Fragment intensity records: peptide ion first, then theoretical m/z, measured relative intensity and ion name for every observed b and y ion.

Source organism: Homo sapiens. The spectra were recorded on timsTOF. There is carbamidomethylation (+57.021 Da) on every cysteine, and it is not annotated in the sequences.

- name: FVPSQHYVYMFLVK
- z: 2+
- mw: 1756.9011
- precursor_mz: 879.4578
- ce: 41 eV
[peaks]
246.1812 = 62 (y2)
344.1969 = 52 (b3)
359.2653 = 100 (y3)
506.3337 = 55 (y4)
559.2875 = 70 (b5)
637.3742 = 54 (y5)
696.3464 = 50 (b6)
800.4375 = 38 (y6)
859.4097 = 55 (b7)
899.5059 = 77 (y7)
958.4781 = 34 (b8)
1062.5692 = 51 (y8)
1121.5415 = 58 (b9)
1199.6282 = 23 (y9)
1252.5819 = 26 (b10)
1327.6868 = 45 (y10)
1399.6504 = 24 (b11)
1511.7715 = 29 (y12)
$$$$

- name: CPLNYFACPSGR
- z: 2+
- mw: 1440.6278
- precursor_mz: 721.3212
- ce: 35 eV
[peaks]
258.0907 = 31 (b2)
371.1747 = 52 (b3)
416.2252 = 100 (y4)
485.2177 = 37 (b4)
576.2559 = 51 (y5)
647.2930 = 77 (y6)
648.2810 = 51 (b5)
794.3614 = 85 (y7)
795.3494 = 56 (b6)
866.3865 = 37 (b7)
957.4247 = 47 (y8)
1026.4172 = 36 (b8)
1071.4677 = 44 (y9)
1184.5518 = 39 (y10)
$$$$

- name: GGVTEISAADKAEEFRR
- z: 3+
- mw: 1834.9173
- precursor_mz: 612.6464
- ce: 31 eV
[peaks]
239.6479 = 23 (y3++)
315.1663 = 15 (b4)
444.2089 = 10 (b5)
468.2565 = 21 (y7++)
478.2885 = 11 (y3)
557.2930 = 14 (b6)
561.2885 = 22 (y9++)
596.8071 = 18 (y10++)
607.3311 = 11 (y4)
640.3231 = 34 (y11++)
644.3250 = 7 (b7)
696.8651 = 84 (y12++)
736.3737 = 13 (y5)
753.3596 = 18 (b15++)
761.3864 = 100 (y13++)
786.3992 = 13 (b9)
807.4108 = 26 (y6)
811.9103 = 22 (y14++)
831.4101 = 12 (b16++)
935.5057 = 8 (y7)
1121.5698 = 12 (y9)
1279.6389 = 5 (y11)
$$$$

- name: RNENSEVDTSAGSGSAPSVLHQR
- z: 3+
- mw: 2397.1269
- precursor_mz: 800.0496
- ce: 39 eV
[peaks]
303.1775 = 45 (y2)
326.6981 = 26 (y5++)
415.1936 = 81 (b7++)
418.7405 = 92 (y7++)
440.2365 = 17 (y3)
454.2591 = 100 (y8++)
472.7070 = 57 (b8++)
497.7751 = 84 (y9++)
514.2368 = 80 (b4)
523.2309 = 84 (b9++)
526.2858 = 98 (y10++)
553.3205 = 99 (y4)
566.7469 = 80 (b10++)
569.8018 = 49 (y11++)
598.3126 = 56 (y12++)
601.2689 = 42 (b5)
630.7762 = 72 (b12++)
633.8311 = 97 (y13++)
652.3889 = 79 (y5)
674.2922 = 86 (b13++)
677.3471 = 23 (y14++)
727.8710 = 60 (y15++)
730.3115 = 46 (b6)
746.3190 = 70 (b15++)
829.3799 = 53 (b7)
836.4737 = 87 (y7)
907.5108 = 55 (y8)
944.4068 = 56 (b8)
994.5428 = 22 (y9)
1045.4545 = 32 (b9)
1051.5643 = 30 (y10)
1132.4866 = 42 (b10)
1138.5963 = 20 (y11)
1195.6178 = 51 (y12)
1203.5237 = 40 (b11)
1260.5450 = 19 (b12)
1347.5771 = 29 (b13)
1404.5986 = 31 (b14)
$$$$